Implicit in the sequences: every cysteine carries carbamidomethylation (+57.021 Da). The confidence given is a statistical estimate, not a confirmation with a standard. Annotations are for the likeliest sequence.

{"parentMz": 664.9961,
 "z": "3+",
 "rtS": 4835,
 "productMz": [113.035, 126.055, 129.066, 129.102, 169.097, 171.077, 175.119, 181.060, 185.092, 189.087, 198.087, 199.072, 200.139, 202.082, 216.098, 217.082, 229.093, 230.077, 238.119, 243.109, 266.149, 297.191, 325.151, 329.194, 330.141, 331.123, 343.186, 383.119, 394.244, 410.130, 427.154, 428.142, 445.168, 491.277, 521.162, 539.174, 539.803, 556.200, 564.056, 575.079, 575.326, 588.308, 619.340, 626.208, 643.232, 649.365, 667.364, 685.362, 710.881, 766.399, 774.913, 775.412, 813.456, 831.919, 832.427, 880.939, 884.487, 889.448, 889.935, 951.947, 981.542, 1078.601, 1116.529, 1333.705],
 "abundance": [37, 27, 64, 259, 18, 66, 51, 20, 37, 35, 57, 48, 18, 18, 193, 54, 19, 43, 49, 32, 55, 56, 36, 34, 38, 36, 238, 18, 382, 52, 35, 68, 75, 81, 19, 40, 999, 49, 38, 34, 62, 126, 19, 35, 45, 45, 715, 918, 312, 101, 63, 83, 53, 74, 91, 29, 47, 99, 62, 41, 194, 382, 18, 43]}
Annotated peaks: 169.10 [int AP], 171.08 [int ST-H2O], 175.12 [y1], 185.09 [int SP], 189.09 [int ST], 198.09 [b2-H2O], 199.07 [b2-NH3], 200.14 [int AK], 202.08 [int NN(deam)-CO], 216.10 [b2], 229.09 [int NN], 230.08 [int NN(deam)], 266.15 [int APP], 297.19 [int PAK], 330.14 [b3], 331.12 [int N(deam)QS], 343.19 [y6++], 394.24 [int PPAK], 427.15 [b4-H2O], 428.14 [b4-NH3], 445.17 [b4], 491.28 [y9++], 539.80 [y10++], 556.20 [b5-NH3], 575.33 [y11++], 588.31 [y5], 643.23 [b6-NH3], 667.36 [y13++], 685.36 [y6], 710.88 [y14++], 766.40 [y15-NH3++], 774.91 [y15++], 775.41 [y15++ 13C], 813.46 [y7], 832.43 [y16++], 880.94 [y17-NH3++], 884.49 [y8], 889.45 [y17++], 981.54 [y9], 1078.60 [y10]
Assignment: TNNN(deam)QSPSAPPAKPPSTQR
ID confidence: 80%
Other possibilities: TNN(deam)NQSPSAPPAKPPSTQR 20%
The peaks do not settle the modification site.
From protein: A-kinase anchor protein 4 (AKAP4, Q5JQC9) | Organism: Homo sapiens | Precursor neutral mass: 1991.966 Da

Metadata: In terms of species, the sample is from Homo sapiens. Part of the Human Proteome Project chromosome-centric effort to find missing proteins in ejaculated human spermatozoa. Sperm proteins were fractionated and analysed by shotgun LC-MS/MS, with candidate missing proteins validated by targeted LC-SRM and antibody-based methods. The sample: material: ejaculated spermatozoa. MS2 fragmentation method: HCD.